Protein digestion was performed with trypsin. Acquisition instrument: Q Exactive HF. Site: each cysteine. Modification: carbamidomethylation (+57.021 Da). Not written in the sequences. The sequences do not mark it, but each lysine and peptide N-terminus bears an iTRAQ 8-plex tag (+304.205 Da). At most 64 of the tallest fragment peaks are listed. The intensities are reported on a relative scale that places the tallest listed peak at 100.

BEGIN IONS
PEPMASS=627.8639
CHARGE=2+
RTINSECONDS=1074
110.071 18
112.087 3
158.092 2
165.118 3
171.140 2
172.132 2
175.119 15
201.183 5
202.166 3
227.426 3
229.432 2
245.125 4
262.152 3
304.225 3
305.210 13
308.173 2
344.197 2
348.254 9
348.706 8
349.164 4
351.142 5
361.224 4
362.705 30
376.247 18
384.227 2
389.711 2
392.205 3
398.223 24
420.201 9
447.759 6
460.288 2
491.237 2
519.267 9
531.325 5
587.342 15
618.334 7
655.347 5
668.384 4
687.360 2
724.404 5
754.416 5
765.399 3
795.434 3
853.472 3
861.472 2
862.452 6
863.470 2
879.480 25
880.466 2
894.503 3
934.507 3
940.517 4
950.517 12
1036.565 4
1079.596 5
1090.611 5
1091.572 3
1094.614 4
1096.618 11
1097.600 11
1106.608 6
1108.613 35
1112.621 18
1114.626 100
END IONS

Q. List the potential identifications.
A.
* APNHAVVSR [99%]

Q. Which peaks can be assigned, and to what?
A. immonium H = 110.071 | immonium R-NH3 = 112.087 | y1-NH3 = 158.092 | y1 = 175.119 | y2-NH3 = 245.125 | y2 = 262.152 | tag ion = 305.210 | internal HAV = 308.173 | y3-NH3 = 344.197 | a1 = 348.254 | internal PNH = 349.164 | y3 = 361.224 | b4++ = 362.705 | b1 = 376.247 | b5-NH3++ = 389.711 | b5++ = 398.223 | internal PNHA = 420.201 | b6++ = 447.759 | y4 = 460.288 | internal PNHAV = 519.267 | y5 = 531.325 | b3 = 587.342 | internal PNHAVV = 618.334 | y6 = 668.384 | b4 = 724.404 | y7-NH3 = 765.399 | b5 = 795.434 | y8-H2O = 861.472 | y8-NH3 = 862.452 | y8 = 879.480 | b6 = 894.503

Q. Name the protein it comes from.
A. Lactotransferrin (LTF, Q29477), residues 611 to 619 (other genes whose proteins hold it: 11).

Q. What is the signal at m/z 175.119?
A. Peak at m/z 175.119, assigned y1: the last residue (R), charge 1+.